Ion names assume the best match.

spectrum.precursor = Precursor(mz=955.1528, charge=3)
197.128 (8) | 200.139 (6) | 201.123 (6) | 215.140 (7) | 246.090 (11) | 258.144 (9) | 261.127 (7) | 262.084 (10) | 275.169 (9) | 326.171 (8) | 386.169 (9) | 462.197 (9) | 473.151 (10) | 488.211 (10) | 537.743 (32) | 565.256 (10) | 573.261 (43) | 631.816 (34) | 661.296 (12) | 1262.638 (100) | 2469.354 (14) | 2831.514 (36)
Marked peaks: 275.169 [y2], 1262.638 [y12], 631.816 [y12^2+], 262.084 [b2], 462.197 [b4], 661.296 [b7], 258.144 [y2-NH3], 197.128 [int VP], 201.123 [int IS], 261.127 [int M[Oxidation]I]
Interpretation: NM[Oxidation]ISGAAQADVALLMVPADGNFTTAIQK
Conf.: 60%
Other possibilities: anything else, 40%

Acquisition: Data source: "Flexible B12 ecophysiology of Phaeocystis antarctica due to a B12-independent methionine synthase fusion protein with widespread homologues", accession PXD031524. Species: Phaeocystis antarctica. Peptides were generated by digestion with trypsin. The mass spectrometer used for acquisition was Q Exactive.